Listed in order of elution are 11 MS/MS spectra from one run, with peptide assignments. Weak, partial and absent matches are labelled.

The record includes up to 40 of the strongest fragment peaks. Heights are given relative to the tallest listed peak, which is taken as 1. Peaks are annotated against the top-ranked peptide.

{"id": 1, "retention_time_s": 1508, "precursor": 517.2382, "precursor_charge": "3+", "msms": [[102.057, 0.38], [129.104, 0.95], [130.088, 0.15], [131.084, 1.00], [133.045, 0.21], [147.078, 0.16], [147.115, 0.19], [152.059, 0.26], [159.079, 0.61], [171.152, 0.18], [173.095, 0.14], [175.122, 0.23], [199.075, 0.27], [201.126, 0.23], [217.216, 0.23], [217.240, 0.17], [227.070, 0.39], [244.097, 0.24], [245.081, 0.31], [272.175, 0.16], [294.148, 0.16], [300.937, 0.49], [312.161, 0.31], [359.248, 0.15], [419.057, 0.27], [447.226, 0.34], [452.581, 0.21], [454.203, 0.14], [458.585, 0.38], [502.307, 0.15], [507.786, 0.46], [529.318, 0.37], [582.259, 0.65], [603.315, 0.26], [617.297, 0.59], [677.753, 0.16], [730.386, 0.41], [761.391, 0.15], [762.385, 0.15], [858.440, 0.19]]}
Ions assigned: nothing assigned
Call: not identified

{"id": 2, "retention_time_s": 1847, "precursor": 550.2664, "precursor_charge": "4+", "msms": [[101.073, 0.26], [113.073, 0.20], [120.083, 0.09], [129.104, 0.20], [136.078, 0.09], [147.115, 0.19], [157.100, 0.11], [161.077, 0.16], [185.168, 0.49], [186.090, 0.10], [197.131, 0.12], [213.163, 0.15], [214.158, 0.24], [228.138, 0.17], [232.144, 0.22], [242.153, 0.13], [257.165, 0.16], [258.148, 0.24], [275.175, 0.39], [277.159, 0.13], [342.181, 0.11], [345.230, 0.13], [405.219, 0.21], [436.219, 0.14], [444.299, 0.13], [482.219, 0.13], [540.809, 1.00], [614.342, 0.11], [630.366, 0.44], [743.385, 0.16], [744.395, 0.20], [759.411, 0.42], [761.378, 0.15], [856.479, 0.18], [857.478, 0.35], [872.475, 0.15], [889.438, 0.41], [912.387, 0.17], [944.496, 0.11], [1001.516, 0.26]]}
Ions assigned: nothing assigned
Call: none found

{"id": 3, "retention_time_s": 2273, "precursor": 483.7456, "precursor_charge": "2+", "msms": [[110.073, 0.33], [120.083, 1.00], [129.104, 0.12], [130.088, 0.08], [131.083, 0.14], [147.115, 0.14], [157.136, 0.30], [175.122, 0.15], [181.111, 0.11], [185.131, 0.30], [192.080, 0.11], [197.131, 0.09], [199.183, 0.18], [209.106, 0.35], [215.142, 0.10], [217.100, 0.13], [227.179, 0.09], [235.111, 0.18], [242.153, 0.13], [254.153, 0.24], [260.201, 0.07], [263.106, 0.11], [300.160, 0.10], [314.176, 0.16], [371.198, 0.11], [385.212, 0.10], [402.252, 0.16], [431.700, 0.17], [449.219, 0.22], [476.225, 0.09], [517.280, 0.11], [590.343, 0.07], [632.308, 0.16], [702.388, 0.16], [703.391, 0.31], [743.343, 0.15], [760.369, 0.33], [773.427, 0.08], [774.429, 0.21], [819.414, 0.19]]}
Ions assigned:
m/z 147.115: y1 +K
m/z 260.201: y2 +L
m/z 590.343: y5 +GC[Carbamidomethyl]I
m/z 819.414: y7 +DN
m/z 263.106: b2 +FD
m/z 129.104: y1-H2O
m/z 130.088: y1-NH3
m/z 235.111: a2
m/z 120.083: immonium F
Call: FDNGC[Carbamidomethyl]ILK (fairly confident, 90%)
Bond coverage: 5 of 7 | Stretches of unproven order: G4-I6

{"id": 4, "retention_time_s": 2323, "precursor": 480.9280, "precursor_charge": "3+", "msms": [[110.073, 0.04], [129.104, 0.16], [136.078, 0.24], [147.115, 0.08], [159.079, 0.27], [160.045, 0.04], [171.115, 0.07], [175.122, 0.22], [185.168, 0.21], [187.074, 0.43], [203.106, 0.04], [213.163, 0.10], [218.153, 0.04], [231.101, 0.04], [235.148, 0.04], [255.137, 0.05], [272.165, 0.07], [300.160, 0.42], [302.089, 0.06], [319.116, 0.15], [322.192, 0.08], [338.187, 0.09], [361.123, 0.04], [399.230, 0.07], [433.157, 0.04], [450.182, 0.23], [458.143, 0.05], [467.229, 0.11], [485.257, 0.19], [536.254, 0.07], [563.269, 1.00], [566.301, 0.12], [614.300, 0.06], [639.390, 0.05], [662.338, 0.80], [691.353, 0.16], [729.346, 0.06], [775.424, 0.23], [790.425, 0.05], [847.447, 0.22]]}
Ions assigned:
m/z 175.122: y1 +R
m/z 338.187: y2 +Y
m/z 467.229: y3 +E
m/z 566.301: y4 +V
m/z 187.074: b2 +EG
m/z 300.160: b3 +L
m/z 159.079: a2
m/z 272.165: a3
m/z 136.078: immonium Y
Call: EGLKGAGVYVEYR (fairly confident, 90%)
Bond coverage: 6 of 12 | Stretches of unproven order: E1-G2, K4-Y9
Further peaks fit a co-eluting peptide: DALVIC[Carbamidomethyl]DR/2 at m/z 481.25, with b4 399.230, y3 450.182, y4 563.269, y5 662.338, y6 775.424

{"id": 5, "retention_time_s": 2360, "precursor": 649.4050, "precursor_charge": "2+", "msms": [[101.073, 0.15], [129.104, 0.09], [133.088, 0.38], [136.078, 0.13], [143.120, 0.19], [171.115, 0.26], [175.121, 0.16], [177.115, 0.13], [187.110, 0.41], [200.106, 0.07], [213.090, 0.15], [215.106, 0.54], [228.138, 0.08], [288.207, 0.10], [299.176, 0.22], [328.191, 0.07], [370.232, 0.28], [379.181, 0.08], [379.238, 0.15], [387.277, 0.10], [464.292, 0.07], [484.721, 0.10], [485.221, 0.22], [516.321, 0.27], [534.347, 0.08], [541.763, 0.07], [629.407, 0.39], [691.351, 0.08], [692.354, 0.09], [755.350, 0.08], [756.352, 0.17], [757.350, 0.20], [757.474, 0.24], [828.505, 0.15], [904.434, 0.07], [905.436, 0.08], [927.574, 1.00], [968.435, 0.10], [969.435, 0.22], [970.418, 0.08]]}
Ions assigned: nothing assigned
Call: not identified

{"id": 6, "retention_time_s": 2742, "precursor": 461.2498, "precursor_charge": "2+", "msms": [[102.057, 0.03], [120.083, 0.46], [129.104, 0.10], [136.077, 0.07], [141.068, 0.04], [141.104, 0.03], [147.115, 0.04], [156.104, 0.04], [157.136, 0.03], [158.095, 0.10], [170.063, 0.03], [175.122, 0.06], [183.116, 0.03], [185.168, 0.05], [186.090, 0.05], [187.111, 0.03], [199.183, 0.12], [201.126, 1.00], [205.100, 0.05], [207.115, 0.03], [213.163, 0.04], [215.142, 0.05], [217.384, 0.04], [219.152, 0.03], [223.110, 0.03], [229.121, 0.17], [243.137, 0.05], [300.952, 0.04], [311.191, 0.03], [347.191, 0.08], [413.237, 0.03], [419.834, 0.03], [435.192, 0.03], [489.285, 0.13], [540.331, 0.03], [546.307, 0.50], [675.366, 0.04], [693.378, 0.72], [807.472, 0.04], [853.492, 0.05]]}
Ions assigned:
m/z 175.122: y1 +R
m/z 489.285: y5
m/z 546.307: y6 +G
m/z 693.378: y7 +F
m/z 347.191: y7++
m/z 229.121: b2 +DI
m/z 158.095: y1-NH3
m/z 675.366: y7-H2O
m/z 201.126: a2
m/z 205.100: int(FG)
m/z 120.083: immonium F
Call: DIFGGSGLR (leaning, 80%); else something else (doubtful, 20%)

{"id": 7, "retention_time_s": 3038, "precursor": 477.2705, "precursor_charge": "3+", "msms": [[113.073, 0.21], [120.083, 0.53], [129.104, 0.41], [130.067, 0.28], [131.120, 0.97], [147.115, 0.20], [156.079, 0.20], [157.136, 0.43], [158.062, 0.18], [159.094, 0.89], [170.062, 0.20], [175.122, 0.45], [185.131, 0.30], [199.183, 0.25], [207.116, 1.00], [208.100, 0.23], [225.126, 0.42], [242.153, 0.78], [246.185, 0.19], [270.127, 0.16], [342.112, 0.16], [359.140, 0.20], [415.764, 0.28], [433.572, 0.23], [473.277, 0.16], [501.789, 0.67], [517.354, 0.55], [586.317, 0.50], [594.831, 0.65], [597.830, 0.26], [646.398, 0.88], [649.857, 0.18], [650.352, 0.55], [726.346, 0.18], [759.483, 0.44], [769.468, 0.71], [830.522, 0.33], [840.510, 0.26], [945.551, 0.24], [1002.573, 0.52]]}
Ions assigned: nothing assigned
Call: unknown

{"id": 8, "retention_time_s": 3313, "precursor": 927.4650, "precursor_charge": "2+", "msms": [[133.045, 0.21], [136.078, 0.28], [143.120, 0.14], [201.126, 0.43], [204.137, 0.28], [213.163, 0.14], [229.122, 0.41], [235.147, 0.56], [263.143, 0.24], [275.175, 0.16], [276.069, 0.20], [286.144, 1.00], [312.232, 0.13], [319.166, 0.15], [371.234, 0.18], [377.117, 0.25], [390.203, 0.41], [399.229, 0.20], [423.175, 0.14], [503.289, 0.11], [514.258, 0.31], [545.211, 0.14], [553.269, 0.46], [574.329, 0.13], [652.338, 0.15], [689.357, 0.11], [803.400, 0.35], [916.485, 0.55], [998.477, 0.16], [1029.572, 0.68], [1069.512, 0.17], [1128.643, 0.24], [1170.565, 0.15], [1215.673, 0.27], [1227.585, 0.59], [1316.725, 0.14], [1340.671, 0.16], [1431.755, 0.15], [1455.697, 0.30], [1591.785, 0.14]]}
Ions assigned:
m/z 204.137: y2 +GK
m/z 275.175: y3 +A
m/z 390.203: y4 +D
m/z 503.289: y5 +L
m/z 574.329: y6 +A
m/z 689.357: y7 +D
m/z 803.400: y8 +N
m/z 916.485: y9 +L
m/z 1029.572: y10 +I
m/z 1128.643: y11 +V
m/z 1215.673: y12 +S
m/z 1316.725: y13 +T
m/z 1431.755: y14 +D
m/z 1591.785: y15 +C[Carbamidomethyl]
m/z 263.143: b2 +YV
m/z 423.175: b3 +C[Carbamidomethyl]
m/z 235.147: a2
m/z 201.126: int(LD-CO)
m/z 213.163: int(VI)
m/z 229.122: int(LD)
m/z 276.069: int(C[Carbamidomethyl]D)
m/z 377.117: int(C[Carbamidomethyl]DT)
m/z 133.045: immonium C(cam)
m/z 136.078: immonium Y
Call: YVC[Carbamidomethyl]DTSVILNDALDAGK (confident, 99%)
Bond coverage: 14 of 16 | Stretches of unproven order: Y1-V2, G16-K17

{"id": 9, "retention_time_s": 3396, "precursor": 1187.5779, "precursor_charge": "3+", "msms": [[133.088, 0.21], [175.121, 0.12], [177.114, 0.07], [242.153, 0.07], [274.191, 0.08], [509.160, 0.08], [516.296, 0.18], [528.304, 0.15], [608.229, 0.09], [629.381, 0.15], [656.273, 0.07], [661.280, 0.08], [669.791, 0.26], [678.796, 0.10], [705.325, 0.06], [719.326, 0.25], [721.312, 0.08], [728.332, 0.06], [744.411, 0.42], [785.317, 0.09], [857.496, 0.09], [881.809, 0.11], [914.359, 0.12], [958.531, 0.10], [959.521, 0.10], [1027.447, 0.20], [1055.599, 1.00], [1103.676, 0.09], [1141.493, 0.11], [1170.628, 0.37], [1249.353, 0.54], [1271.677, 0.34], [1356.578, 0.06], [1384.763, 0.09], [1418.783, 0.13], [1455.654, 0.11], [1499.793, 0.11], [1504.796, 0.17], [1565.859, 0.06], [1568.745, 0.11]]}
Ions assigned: nothing assigned
Call: no reliable match

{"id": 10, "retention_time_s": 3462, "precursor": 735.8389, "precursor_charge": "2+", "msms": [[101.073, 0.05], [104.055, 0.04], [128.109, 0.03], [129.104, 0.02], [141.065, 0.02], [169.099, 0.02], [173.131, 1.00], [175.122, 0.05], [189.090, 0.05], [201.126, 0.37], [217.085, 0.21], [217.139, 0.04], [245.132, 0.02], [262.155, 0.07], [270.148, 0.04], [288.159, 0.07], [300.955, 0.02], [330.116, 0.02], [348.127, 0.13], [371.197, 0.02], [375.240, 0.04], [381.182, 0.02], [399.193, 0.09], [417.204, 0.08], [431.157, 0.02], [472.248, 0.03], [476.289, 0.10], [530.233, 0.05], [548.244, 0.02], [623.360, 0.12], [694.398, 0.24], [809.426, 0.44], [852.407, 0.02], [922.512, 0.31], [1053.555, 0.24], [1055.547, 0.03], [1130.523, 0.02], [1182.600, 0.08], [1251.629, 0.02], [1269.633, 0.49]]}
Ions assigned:
m/z 175.122: y1 +R
m/z 852.407: y6
m/z 1130.523: y8 +FM
m/z 104.055: immonium M
Call: GDPAFMSFWQER (tentative, 45%); else something else (tentative, 55%)

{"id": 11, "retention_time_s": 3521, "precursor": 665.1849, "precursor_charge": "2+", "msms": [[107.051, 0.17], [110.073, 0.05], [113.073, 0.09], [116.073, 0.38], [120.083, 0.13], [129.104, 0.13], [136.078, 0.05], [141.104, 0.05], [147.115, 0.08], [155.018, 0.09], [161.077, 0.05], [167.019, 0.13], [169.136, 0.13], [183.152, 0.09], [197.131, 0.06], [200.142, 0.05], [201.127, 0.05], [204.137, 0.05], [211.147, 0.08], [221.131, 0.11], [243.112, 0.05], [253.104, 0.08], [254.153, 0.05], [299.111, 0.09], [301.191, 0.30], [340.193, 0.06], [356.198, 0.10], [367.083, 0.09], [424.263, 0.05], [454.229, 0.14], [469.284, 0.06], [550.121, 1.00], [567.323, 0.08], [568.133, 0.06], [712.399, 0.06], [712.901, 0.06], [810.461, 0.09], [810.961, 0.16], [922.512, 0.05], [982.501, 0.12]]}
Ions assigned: nothing assigned
Call: no peptide assigned

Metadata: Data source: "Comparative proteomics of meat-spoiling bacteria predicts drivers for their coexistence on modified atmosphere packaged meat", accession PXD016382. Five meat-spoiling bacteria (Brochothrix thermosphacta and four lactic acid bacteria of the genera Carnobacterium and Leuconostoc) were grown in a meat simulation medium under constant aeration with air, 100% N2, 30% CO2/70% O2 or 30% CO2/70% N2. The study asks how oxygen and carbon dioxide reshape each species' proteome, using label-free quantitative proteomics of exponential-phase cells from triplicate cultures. Recorded for this sample: material: bacterial cells; medium: meat simulation medium; time: exponential growth phase. Digestion protease: trypsin. Tandem mass spectra were obtained on Q Exactive HF-X by means of HCD fragmentation.